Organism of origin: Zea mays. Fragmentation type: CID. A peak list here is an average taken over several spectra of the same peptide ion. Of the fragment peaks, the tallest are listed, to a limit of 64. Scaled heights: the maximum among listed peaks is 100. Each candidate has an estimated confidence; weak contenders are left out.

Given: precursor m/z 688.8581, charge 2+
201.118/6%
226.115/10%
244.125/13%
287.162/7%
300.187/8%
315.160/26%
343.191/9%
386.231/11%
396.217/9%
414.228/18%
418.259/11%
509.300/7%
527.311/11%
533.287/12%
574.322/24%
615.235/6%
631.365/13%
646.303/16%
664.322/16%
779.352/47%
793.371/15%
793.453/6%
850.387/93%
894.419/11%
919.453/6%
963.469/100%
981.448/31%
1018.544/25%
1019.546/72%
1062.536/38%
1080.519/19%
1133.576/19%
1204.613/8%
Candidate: ATAAVLADMDSIAK
How sure: 99%
Runners-up: none close
Explained intensity: 66%; Residues the ladder does not order: A1-T2, S11-K14
Marked peaks:
201.118/6% y2-NH3
226.115/10% b3-H2O
244.125/13% b3
287.162/7% n/a
300.187/8% n/a
315.160/26% b4
343.191/9% TAAV internal
386.231/11% a5
396.217/9% b5-H2O
414.228/18% b5
418.259/11% y4
509.300/7% b6-H2O
527.311/11% b6
533.287/12% y5
574.322/24% n/a
615.235/6% n/a
631.365/13% n/a
646.303/16% y6-H2O
664.322/16% y6
779.352/47% y7
793.371/15% n/a
793.453/6% n/a
850.387/93% y8
894.419/11% n/a
919.453/6% n/a
963.469/100% y9
981.448/31% n/a
1018.544/25% n/a
1019.546/72% n/a
1062.536/38% y10
1080.519/19% n/a
1133.576/19% y11
1204.613/8% y12